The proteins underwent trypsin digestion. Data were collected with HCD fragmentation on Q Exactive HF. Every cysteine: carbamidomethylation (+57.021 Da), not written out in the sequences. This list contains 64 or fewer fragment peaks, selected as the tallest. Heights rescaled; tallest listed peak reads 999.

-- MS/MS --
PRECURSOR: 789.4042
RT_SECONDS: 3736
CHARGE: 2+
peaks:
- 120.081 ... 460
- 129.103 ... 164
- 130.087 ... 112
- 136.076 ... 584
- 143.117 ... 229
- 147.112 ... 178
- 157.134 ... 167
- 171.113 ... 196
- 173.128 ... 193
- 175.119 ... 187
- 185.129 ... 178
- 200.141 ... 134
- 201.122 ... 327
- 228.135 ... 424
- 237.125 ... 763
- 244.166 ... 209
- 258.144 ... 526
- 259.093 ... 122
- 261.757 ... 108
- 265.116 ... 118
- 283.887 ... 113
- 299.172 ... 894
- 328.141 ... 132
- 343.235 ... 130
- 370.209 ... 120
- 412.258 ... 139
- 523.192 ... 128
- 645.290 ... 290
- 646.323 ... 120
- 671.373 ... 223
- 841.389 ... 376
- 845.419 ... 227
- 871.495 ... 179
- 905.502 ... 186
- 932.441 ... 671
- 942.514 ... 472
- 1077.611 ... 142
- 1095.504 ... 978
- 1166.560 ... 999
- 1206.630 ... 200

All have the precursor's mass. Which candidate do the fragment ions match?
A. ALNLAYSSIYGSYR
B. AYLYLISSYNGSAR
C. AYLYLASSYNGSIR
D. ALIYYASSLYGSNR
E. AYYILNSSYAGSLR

A; ALNLAYSSIYGSYR.

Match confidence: high
Fragment matches: 136.08 is Y immonium; 157.13 is a2+; 173.13 is int. SI-CO; 175.12 is y1+; 185.13 is b2+; 200.14 is int. LN-CO; 201.12 is int. SI; 228.14 is int. LN; 299.17 is b3+; 412.26 is b4+; 645.29 is y5+; 845.42 is y7+; 932.44 is y8+; 1095.50 is y9+; 1166.56 is y10+